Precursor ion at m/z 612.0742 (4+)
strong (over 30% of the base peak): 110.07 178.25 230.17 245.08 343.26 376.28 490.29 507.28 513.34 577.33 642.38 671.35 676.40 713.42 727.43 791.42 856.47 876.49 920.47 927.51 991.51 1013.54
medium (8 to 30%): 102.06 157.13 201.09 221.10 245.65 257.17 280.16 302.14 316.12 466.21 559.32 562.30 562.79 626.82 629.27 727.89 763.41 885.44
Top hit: [TMT6plex]-LM[Oxidation]SVDQ[Deamidated]ALAEQHYAEHK[TMT6plex] (confidence 0.99)
Modified residues: a TMT 6/10/11-plex tag on the N-terminus, oxidation on M2, deamidation on Q6 and a TMT 6/10/11-plex tag on K17
Elemental formula: C101[13C]8H171N25[15N]2O34S
Theoretical neutral mass: 2444.2412 Da
Precursor mass error: +10.8 ppm
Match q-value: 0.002
From protein: Nucleoside diphosphate kinase (ndk, B8FZD1)
Residues: 37-53
Organism: Desulfitobacterium hafniense
Observed mass: 2444.268 Da
Assignments:
102.06: immonium E
110.07: immonium H
201.09: internal Q[Deamidated]A
230.17: whole tag
245.08: internal DQ[Deamidated]
257.17: y_2^2
302.14: internal SVD
316.12: internal DQ[Deamidated]A
343.26: b_1
376.28: y_1
466.21: internal AEQH
490.29: b_2
507.28: y_6^2
513.34: y_2
559.32: b_3-H2O
562.30: y_7-H2O^2
562.79: y_7-NH3^2
577.33: b_3
626.82: y_8-H2O^2
642.38: y_3
671.35: y_9^2
676.40: b_4
713.42: y_4
727.43: b_5-CH4SO
727.89: y_10^2
763.41: y_11^2
791.42: b_5
856.47: b_6-CH4SO
876.49: y_5
885.44: y_13^2
920.47: b_6
927.51: b_7-CH4SO
991.51: b_7
1013.54: y_6

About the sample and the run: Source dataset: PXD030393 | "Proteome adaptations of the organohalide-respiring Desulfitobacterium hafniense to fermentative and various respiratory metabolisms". Sample organism: Desulfitobacterium hafniense DCB-2. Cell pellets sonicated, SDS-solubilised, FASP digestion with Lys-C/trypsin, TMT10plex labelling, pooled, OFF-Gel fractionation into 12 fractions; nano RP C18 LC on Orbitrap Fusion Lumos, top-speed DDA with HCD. Sample details: strain: DCB-2; material: cells; extract: OFF-Gel peptide fraction; fraction: 03. Enzyme: trypsin. Acquisition details: instrument Orbitrap Fusion Lumos, fragmentation HCD.